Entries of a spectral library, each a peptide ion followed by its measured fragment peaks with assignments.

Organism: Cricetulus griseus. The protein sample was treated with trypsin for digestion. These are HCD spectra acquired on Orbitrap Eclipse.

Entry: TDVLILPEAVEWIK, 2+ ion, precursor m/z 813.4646
• [147.113] 0.034 = y1
• [173.128] 0.039
• [175.119] 0.078
• [181.627] 0.113
• [199.181] 0.073 = int. LI-CO
• [201.123] 0.038
• [213.160] 0.062 = int. VL
• [217.082] 0.146 = b2
• [227.176] 0.071 = int. LI
• [288.155] 0.044 = a3
• [298.141] 0.043 = b3-H2O
• [316.151] 0.512 = b3
• [326.244] 0.046 = int. VLI
• [328.187] 0.049 = int. DVL
• [330.166] 0.042
• [397.209] 0.044 = int. PEAV
• [401.240] 0.088 = a4
• [411.224] 0.057 = b4-H2O
• [429.235] 0.449 = b4
• [441.271] 0.037 = int. DVLI
• [443.251] 0.060
• [446.276] 0.072 = y3
• [486.264] 0.037 = y8 2+
• [497.297] 0.056
• [514.324] 0.094 = a5
• [524.309] 0.064 = b5-H2O
• [526.252] 0.070 = int. PEAVE
• [542.320] 0.269 = b5
• [575.320] 0.062 = y4
• [596.286] 0.051
• [655.402] 0.048 = b6
• [712.330] 0.095 = int. PEAVEW
• [745.425] 0.036 = y6
• [825.415] 0.110
• [893.457] 0.103
• [938.499] 0.055
• [971.520] 1.000 = y8
• [1084.604] 0.565 = y9
• [1197.688] 0.281 = y10
• [1310.773] 0.096 = y11
Confidence in the match: 99%

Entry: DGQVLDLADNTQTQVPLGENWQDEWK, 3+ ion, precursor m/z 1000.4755
• [175.119] 0.106
• [181.623] 0.105
• [183.149] 0.092 = int. PL-CO
• [211.144] 0.059 = int. PL
• [230.114] 0.089 = int. TQ
• [301.115] 0.378 = b3
• [327.130] 0.070
• [333.192] 0.083 = y2
• [400.183] 0.235 = b4
• [412.221] 0.061
• [513.267] 0.119 = b5
• [577.262] 0.056 = y4
• [628.293] 0.075 = b6
• [701.326] 0.357 = y11 2+
• [701.827] 0.423 = y11 2+ iso1
• [720.827] 0.056
• [741.377] 0.092 = b7
• [751.363] 0.052
• [812.415] 0.109 = b8
• [841.374] 0.058
• [891.399] 0.053 = y6
• [940.418] 0.059
• [978.875] 0.057
• [1005.442] 0.076 = y7
• [1006.445] 0.081 = y7 iso1
• [1054.198] 0.055
• [1069.471] 0.070
• [1088.559] 0.070
• [1187.926] 0.090
• [1191.506] 0.194 = y9
• [1304.590] 0.060 = y10
• [1355.685] 0.053
• [1356.698] 0.073
• [1384.628] 0.058 = y11-NH3
• [1385.625] 0.061 = y11-NH3 iso1
• [1401.644] 0.791 = y11
• [1402.646] 1.000 = y11 iso1
• [1440.647] 0.110
• [1500.708] 0.067 = y12
• [1501.713] 0.087 = y12 iso1
Confidence in the match: 99%

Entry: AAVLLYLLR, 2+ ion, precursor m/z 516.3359
• [115.087] 0.031 = a2
• [120.081] 0.057
• [129.102] 0.800
• [136.076] 0.030 = imm. Y
• [143.082] 0.062 = b2
• [147.113] 0.092
• [157.097] 0.297
• [175.119] 0.066 = y1
• [185.165] 0.070
• [197.129] 0.063
• [199.181] 0.032
• [201.124] 0.079
• [213.160] 0.053
• [225.160] 0.033
• [227.176] 0.031
• [229.119] 0.172
• [242.150] 0.164 = b3
• [258.145] 0.056
• [270.182] 0.051
• [276.156] 0.104
• [277.119] 0.039
• [288.203] 0.029 = y2
• [342.203] 0.186
• [355.235] 0.049 = b4
• [385.209] 0.055
• [401.287] 0.048 = y3
• [423.224] 0.388
• [439.256] 0.082
• [455.287] 0.036
• [489.271] 0.054
• [498.293] 0.032
• [536.309] 0.215
• [564.351] 0.213 = y4
• [618.314] 0.046
• [649.392] 0.422
• [677.435] 0.279 = y5
• [764.419] 1.000
• [790.518] 0.250 = y6
• [877.503] 0.950
• [889.586] 0.068 = y7
Confidence in the match: 99%

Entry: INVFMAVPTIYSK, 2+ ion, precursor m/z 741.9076
• [129.102] 0.134 = y1-H2O
• [167.055] 0.106
• [175.119] 0.164
• [181.097] 0.192
• [201.087] 0.101
• [201.106] 0.334
• [219.080] 0.120
• [228.134] 0.760 = b2
• [229.101] 0.162
• [247.075] 0.108
• [294.182] 0.116
• [299.062] 0.406
• [321.094] 0.133
• [326.154] 0.137
• [327.166] 0.100
• [327.203] 0.253 = b3
• [359.029] 0.176
• [397.209] 0.097 = y3
• [416.038] 0.106
• [443.262] 0.172
• [475.770] 0.124
• [646.392] 0.097
• [676.375] 0.892
• [676.876] 0.964
• [681.373] 0.199
• [708.393] 0.570 = y6
• [780.441] 0.243
• [792.410] 0.110
• [807.461] 0.161 = y7
• [878.499] 0.277 = y8
• [893.524] 0.186
• [918.499] 0.131
• [950.533] 0.161
• [954.016] 0.124
• [989.537] 0.128
• [994.573] 0.257
• [1009.539] 0.278 = y9
• [1156.607] 0.320 = y10
• [1157.620] 0.344 = y10 iso1
• [1254.689] 1.000
Confidence in the match: 99%